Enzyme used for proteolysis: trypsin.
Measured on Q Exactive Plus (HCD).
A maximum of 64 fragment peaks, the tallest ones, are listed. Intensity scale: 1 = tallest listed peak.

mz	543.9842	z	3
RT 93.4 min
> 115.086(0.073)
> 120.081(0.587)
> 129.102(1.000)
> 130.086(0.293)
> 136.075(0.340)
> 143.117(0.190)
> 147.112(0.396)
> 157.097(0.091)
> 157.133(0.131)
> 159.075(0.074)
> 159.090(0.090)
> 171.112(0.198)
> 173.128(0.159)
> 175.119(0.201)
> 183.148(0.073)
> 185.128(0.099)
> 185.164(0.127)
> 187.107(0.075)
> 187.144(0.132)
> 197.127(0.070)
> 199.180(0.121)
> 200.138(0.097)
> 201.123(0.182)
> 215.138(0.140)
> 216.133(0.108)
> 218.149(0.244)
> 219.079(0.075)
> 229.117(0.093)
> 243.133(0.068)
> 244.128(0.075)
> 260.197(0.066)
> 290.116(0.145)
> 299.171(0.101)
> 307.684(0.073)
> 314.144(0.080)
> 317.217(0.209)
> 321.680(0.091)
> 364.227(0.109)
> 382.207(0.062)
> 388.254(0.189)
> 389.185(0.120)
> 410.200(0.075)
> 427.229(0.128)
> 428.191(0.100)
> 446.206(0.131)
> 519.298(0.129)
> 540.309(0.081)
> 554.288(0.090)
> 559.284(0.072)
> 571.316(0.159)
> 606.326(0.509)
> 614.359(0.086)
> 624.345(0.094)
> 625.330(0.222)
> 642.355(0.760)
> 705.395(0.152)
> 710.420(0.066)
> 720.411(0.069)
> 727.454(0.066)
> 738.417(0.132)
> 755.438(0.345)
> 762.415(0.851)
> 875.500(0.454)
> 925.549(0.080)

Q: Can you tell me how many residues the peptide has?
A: Residues: 17.

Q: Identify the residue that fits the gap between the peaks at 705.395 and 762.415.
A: Observed 57.020, residue mass 57.021, matched to glycine (G).

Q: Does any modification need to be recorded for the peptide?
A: None to report.

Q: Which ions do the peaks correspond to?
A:
- 147.112: y1
- 218.149: y2
- 317.217: y3
- 388.254: y4
- 519.298: y5
- 606.326: y6
- 705.395: y7
- 762.415: y8
- 875.500: y9
- 216.133: b2
- 571.316: b6
- 642.355: b7
- 321.680: b7++
- 755.438: b8
- 925.549: b10
- 129.102: y1-H2O
- 130.086: y1-NH3
- 200.138: y2-H2O
- 201.123: y2-NH3
- 554.288: b6-NH3
- 624.345: b7-H2O
- 625.330: b7-NH3
- 738.417: b8-NH3
- 614.359: a7
- 143.117: int(LG-CO)
- 157.097: int(GV)
- 157.133: int(AI-CO)
- 171.112: int(LG)
- 185.128: int(AI)
- 187.107: int(VS)
- 219.079: int(SM)
- 244.128: int(GVS)
- 290.116: int(SMA)
- 299.171: int(NAI)
- 314.144: int(GANA)
- 389.185: int(VSMA)

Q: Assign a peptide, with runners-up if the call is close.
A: SKLGANAILGVSMAVAK (confidence 99%)

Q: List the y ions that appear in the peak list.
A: y1, y2, y3, y4, y5, y6, y7, y8 and y9.

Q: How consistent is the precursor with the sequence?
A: The m/z should be 543.9834 in theory, so the error is +1.5 ppm.

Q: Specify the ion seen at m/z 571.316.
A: The ion observed at m/z 571.316 is b6. It represents the first 6 residues (SKLGAN), charge 1+.

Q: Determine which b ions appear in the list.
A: b2, b6, b7, b8 and b10.